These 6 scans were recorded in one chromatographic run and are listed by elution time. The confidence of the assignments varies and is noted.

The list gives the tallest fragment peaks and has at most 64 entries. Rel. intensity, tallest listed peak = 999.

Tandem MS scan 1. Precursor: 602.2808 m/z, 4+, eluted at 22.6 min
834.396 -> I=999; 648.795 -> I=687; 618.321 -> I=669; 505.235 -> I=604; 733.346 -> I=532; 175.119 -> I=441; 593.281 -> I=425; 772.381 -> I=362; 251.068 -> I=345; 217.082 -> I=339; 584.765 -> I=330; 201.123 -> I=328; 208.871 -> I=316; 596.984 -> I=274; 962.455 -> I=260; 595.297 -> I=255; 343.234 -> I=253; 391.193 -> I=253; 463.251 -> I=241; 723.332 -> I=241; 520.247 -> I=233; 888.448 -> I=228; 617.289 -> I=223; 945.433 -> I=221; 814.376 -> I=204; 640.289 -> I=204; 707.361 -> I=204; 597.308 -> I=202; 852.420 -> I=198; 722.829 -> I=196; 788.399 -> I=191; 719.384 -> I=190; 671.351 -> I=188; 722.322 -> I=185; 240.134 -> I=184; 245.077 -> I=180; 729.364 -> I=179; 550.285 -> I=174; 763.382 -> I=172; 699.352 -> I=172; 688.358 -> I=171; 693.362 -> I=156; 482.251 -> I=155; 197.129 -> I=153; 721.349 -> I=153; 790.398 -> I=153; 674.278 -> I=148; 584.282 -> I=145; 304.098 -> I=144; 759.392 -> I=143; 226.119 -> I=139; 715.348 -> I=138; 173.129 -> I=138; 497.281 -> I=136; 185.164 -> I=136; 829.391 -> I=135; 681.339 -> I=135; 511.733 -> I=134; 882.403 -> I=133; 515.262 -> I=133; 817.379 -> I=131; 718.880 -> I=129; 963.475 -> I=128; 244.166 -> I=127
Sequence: YKRANM[+15.9949]QMEQFQTDLNSER via the M+1 peak
Assignment confidence: 0.55
Also possible: YKRANMQM[+15.9949]EQFQTDLNSER via the M+1 peak (0.40)
Neutral mass: 2405.094 Da (M+1 peak)
Ion assignments, taking the likeliest candidate: 175.12 y1+ | 391.19 y3+ | 505.24 y4+ | 511.73 b8-NH3++ | 520.25 b8++ | 584.77 b9++ | 618.32 y5+ | 648.80 b10++ | 722.32 b11++ | 722.83 b11++ isotope | 723.33 b11++ 2nd isotope | 733.35 y6+ | 834.40 y7+ | 945.43 y8-NH3+ | 962.46 y8+

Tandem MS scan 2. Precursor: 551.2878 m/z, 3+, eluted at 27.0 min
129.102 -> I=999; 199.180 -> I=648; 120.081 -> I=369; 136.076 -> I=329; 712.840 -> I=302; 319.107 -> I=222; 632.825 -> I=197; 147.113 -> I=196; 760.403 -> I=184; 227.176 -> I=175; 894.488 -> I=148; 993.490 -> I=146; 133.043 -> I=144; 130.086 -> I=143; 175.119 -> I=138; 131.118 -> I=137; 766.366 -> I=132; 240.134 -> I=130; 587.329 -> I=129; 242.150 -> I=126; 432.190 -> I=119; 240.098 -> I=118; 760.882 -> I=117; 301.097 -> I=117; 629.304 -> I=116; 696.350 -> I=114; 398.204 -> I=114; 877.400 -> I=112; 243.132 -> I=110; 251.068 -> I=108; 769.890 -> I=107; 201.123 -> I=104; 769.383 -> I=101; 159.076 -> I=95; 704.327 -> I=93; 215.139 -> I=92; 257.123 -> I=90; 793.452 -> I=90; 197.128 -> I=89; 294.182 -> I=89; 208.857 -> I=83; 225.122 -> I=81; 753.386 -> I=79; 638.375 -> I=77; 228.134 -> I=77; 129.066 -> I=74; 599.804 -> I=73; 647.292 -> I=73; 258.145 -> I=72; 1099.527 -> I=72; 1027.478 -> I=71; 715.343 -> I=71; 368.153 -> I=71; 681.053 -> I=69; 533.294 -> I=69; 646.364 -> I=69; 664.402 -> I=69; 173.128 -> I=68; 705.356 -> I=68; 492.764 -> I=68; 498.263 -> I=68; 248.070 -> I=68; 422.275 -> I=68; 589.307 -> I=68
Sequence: IQQQMQTELEKFK via the M+1 peak
Assignment confidence: 0.99
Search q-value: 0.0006 | Neutral mass: 1650.842 Da (M+1 peak) | Order taken from the database: L9-E10
Ion assignments: 120.08 imm. F | 129.10 y1-H2O+ | 130.09 y1-NH3+ | 147.11 y1+ | 225.12 b2-NH3+ | 242.15 b2+ | 294.18 y2+ | 422.28 y3+ | 498.26 b4+ | 629.30 b5+ | 632.83 y10-NH3++ | 664.40 y5+ | 696.35 y11-H2O++ | 705.36 y11++ | 760.88 y12-NH3++ | 769.38 y12++ | 769.89 y12++ isotope | 793.45 y6+ | 894.49 y7+

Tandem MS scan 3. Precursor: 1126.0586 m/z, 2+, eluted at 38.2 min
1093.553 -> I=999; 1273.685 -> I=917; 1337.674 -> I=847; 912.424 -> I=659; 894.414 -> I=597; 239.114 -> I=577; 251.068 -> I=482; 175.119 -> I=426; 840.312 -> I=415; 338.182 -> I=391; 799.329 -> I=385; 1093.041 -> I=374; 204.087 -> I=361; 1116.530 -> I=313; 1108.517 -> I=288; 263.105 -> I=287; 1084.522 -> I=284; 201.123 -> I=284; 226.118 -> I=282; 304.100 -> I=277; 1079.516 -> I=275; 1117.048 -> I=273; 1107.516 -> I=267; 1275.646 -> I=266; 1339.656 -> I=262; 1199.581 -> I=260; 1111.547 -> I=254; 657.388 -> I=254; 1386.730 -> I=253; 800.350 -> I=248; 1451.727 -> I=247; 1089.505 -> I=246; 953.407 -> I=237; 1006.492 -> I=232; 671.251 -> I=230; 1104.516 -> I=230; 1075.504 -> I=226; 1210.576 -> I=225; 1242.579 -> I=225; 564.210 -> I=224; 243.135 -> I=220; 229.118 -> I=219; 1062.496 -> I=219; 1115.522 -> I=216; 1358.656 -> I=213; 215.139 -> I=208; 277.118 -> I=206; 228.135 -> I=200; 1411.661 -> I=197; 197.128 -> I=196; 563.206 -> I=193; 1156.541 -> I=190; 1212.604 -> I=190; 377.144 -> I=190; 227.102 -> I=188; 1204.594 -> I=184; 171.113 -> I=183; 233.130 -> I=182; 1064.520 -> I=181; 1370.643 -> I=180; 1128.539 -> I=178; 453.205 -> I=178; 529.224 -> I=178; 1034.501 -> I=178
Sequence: THVDCDKLPEM[+15.9949]DLSLFITR via the M+2 peak
Assignment confidence: 0.80
Neutral mass: 2250.103 Da (M+2 peak)
Ion assignments: 175.12 y1+ | 239.11 b2+ | 338.18 b3+ | 453.21 b4+ | 671.25 b6+ | 894.41 b8-H2O+ | 912.42 b8+ | 1116.53 prec-NH3++ | 1273.69 y11-CH4SO+ | 1337.67 y11+

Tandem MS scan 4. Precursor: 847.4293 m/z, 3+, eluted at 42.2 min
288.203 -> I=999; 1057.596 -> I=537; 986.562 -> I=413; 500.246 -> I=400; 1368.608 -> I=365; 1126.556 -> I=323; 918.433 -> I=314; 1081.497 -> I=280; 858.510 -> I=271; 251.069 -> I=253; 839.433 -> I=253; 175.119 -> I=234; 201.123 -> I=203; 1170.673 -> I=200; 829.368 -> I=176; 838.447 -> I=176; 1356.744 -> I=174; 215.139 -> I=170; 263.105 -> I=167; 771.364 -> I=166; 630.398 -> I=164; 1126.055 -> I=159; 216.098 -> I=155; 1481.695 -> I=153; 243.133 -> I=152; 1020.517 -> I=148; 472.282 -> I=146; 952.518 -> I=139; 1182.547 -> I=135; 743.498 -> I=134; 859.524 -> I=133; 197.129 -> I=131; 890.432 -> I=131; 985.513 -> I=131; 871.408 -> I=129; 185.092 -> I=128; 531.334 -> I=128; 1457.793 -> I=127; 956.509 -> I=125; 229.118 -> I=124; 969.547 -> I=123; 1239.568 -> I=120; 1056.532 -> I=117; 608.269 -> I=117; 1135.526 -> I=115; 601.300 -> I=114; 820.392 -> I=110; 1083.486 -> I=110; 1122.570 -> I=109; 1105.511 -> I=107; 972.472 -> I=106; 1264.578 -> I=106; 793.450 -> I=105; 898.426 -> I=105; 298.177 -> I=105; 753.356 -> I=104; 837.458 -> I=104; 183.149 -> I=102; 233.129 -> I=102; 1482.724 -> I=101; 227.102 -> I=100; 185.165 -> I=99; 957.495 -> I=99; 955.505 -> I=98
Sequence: IRDDPSSFYTGELAQDIVKDIR via the M+2 peak
Assignment confidence: 0.99
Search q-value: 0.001 | Neutral mass: 2539.266 Da (M+2 peak) | Order taken from the database: I1-D4, P5-S7, K19-D20
Ion assignments: 175.12 y1+ | 185.09 int(PS) | 201.12 int(DI-CO) | 215.14 int(EL-CO) | 229.12 int(DI) | 243.13 int(EL) | 288.20 y2+ | 500.25 b4+ | 531.33 y4+ | 630.40 y5+ | 753.36 b7-H2O+ | 771.36 b7+ | 858.51 y7+ | 890.43 a8+ | 898.43 b16++ | 918.43 b8+ | 969.55 y8-NH3+ | 986.56 y8+ | 1057.60 y9+ | 1081.50 b9+ | 1126.06 b20++ | 1126.56 y20-NH3++ | 1170.67 y10+ | 1182.55 b10+ | 1239.57 b11+ | 1356.74 y12+ | 1368.61 b12+ | 1457.79 y13+ | 1481.70 b13+

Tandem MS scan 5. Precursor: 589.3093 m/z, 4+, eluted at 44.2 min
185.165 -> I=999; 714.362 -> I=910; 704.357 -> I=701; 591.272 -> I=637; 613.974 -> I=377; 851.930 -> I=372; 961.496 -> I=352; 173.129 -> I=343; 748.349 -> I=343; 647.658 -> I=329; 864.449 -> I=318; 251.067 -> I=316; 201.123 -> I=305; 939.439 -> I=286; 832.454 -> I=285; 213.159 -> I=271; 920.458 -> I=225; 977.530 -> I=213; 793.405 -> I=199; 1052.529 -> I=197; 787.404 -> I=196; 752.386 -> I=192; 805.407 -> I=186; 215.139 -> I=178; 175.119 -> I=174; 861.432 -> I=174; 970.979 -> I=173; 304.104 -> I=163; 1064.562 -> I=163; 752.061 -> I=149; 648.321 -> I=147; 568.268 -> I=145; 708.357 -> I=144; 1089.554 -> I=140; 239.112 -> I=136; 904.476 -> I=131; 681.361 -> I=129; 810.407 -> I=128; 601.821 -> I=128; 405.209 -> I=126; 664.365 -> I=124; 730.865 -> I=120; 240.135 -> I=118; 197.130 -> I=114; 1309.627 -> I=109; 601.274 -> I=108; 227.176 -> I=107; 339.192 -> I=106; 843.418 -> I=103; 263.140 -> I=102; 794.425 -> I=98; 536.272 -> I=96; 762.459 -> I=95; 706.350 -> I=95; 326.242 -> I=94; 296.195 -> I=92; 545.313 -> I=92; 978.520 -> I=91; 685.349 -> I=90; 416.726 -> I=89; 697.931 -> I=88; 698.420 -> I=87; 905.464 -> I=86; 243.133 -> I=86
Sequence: VISLTHELEELQEKLGETER via the M+1 peak
Assignment confidence: 0.99
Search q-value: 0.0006 | Neutral mass: 2353.208 Da (M+1 peak) | Order taken from the database: G16-E17, T18-E19
Ion assignments: 173.13 int(IS-CO) | 175.12 y1+ | 185.17 a2+ | 197.13 int(LT-H2O) | 201.12 int(IS) | 213.16 b2+ | 215.14 int(LT) | 239.11 int(TH) | 243.13 int(EL) | 405.21 y3+ | 416.73 y7++ | 536.27 y9-H2O++ | 591.27 y5+ | 601.82 y10++ | 613.97 y15+++ | 647.66 y16+++ | 685.35 y17+++ | 704.36 y6+ | 714.36 y18+++ | 730.87 y12++ | 752.06 y19+++ | 752.39 b13-H2O++ | 787.40 y13++ | 832.45 y7+ | 843.42 y14-NH3++ | 851.93 y14++ | 920.46 y15++ | 961.50 y8+ | 970.98 y16++ | 1089.55 y9+

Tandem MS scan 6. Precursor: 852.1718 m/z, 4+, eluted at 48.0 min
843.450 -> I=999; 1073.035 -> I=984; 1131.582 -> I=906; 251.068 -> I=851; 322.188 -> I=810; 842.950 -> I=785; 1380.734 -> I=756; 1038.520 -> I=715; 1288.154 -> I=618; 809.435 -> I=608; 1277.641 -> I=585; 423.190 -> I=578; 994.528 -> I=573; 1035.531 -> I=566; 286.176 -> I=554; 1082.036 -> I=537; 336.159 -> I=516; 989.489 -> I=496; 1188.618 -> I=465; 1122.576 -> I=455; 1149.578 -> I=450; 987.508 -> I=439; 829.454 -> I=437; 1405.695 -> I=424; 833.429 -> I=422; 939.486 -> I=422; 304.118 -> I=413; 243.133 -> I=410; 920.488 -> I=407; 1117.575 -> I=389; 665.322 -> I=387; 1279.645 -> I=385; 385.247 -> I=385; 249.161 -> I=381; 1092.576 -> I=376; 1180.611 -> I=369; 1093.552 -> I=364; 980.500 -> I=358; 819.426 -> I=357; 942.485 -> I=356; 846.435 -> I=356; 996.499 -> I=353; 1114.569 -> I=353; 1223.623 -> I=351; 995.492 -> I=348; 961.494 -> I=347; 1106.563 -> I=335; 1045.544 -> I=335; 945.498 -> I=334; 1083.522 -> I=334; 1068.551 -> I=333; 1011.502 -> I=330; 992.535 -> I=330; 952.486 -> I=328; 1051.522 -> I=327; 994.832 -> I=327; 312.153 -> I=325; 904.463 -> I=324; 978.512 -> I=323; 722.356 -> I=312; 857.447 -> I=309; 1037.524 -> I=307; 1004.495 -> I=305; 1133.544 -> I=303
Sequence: TAIVIAHCPEGGQQGNTNKGVSVIAEYLESLGM[+15.9949] via the M+3 peak
Assignment confidence: 0.90
Neutral mass: 3404.658 Da (M+3 peak)
Ion assignments: 286.18 b3+ | 322.19 int(IAH) | 336.16 y3+ | 385.25 b4+ | 423.19 y4+ | 665.32 y6+ | 809.44 b8+ | 1035.53 b10+ | 1038.52 b21++ | 1073.04 b22-H2O++ | 1082.04 b22++ | 1122.58 b23-H2O++ | 1131.58 b23++ | 1149.58 b12+ | 1223.62 b25++ | 1277.64 b13+ | 1279.65 b26-NH3++ | 1288.15 b26++ | 1405.70 b14+

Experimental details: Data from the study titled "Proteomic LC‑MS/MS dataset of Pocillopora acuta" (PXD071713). The sample is from Pocillopora acuta. Recorded for this sample: material: whole larvae (pool of 10); time: planula larva. Proteins were proteolysed with trypsin. The measurements used Q Exactive HF as the mass spectrometer and HCD for fragmentation.